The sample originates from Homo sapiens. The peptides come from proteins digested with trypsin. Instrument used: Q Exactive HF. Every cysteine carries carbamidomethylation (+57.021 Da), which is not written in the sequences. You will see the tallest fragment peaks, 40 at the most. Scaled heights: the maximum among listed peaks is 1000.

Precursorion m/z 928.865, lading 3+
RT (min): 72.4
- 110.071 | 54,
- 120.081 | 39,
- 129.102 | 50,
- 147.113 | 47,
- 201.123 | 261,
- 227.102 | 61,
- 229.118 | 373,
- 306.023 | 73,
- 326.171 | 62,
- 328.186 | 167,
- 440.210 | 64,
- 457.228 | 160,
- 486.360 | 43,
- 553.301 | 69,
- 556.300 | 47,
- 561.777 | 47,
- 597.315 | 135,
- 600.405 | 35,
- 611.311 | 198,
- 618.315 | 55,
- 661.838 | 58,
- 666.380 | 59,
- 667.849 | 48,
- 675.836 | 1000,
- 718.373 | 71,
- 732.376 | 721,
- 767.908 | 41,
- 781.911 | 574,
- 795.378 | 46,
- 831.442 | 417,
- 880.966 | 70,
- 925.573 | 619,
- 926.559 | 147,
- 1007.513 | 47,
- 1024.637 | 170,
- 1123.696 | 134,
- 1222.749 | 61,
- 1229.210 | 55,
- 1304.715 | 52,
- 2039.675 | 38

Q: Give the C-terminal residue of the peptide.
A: K = lysine.

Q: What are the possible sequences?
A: DIVEVLSDRGHEIVVVVPEVNLLLK
Chance of being right: 99%
Next best: none

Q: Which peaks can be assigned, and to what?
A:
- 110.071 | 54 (immonium H),
- 120.081 | 39 (?),
- 129.102 | 50 (y1-H2O),
- 147.113 | 47 (y1),
- 201.123 | 261 (a2),
- 227.102 | 61 (PE internal),
- 229.118 | 373 (b2),
- 306.023 | 73 (?),
- 326.171 | 62 (VPE internal),
- 328.186 | 167 (b3),
- 440.210 | 64 (PEVN internal),
- 457.228 | 160 (b4),
- 486.360 | 43 (y4),
- 553.301 | 69 (?),
- 556.300 | 47 (b5),
- 561.777 | 47 (?),
- 597.315 | 135 (?),
- 600.405 | 35 (y5),
- 611.311 | 198 (b11²⁺),
- 618.315 | 55 (?),
- 661.838 | 58 (?),
- 666.380 | 59 (PEVNLL internal),
- 667.849 | 48 (?),
- 675.836 | 1000 (b12²⁺),
- 718.373 | 71 (?),
- 732.376 | 721 (b13²⁺),
- 767.908 | 41 (?),
- 781.911 | 574 (b14²⁺),
- 795.378 | 46 (?),
- 831.442 | 417 (b15²⁺),
- 880.966 | 70 (b16²⁺),
- 925.573 | 619 (y8),
- 926.559 | 147 (?),
- 1007.513 | 47 (?),
- 1024.637 | 170 (y9),
- 1123.696 | 134 (y10),
- 1222.749 | 61 (?),
- 1229.210 | 55 (y22²⁺),
- 1304.715 | 52 (?),
- 2039.675 | 38 (?)